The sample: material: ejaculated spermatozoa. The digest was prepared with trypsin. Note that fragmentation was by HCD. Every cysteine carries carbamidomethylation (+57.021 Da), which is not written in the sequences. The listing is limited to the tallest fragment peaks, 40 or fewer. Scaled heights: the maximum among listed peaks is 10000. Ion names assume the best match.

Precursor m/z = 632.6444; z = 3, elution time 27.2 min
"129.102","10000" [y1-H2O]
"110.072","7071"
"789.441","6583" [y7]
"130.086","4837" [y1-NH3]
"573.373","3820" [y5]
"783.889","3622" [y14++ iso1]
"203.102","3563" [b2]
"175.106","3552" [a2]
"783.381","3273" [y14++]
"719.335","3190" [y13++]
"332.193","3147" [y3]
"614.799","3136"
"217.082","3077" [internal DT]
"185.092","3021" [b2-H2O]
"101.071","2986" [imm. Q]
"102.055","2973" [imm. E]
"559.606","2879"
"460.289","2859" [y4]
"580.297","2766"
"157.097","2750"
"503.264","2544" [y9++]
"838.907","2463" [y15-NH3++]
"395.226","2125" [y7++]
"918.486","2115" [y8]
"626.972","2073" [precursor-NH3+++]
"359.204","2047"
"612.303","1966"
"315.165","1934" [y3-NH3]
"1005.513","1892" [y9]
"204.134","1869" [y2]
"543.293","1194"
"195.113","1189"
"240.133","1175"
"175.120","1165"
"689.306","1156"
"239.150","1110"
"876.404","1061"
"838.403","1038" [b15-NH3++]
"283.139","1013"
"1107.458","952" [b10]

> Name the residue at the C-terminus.
Lysine (K)

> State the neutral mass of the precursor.
1894.911 Da [(m/z − 1.00728) × 3].

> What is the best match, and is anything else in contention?
TTQKDTTDSESELKQGK
How sure: very high